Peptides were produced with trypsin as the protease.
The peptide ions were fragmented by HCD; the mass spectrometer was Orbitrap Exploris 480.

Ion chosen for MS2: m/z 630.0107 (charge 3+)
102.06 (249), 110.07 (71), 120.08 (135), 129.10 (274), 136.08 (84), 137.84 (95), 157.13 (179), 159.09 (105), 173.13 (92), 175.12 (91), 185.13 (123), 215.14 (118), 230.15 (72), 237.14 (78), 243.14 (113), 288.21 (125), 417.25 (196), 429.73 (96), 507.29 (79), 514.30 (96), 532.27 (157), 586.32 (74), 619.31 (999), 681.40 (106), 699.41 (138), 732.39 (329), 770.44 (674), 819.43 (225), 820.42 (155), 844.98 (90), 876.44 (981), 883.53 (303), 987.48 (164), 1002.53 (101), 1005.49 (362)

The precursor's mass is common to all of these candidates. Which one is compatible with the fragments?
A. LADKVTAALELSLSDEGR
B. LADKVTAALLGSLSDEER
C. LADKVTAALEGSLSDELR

Candidate C. The matched b and y ions number 7 for A, 6 for B and 13 for C.

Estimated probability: 99%
Matched peaks:
immonium E	102.06
a2	157.13
y1	175.12
b2	185.13
y2	288.21
y3	417.25
y8-H2O++	429.73
y4	532.27
y5	619.31
b7-H2O	681.40
b7	699.41
y6	732.39
b8	770.44
y7	819.43
y8	876.44
b9	883.53
y9-H2O	987.48
y9	1005.49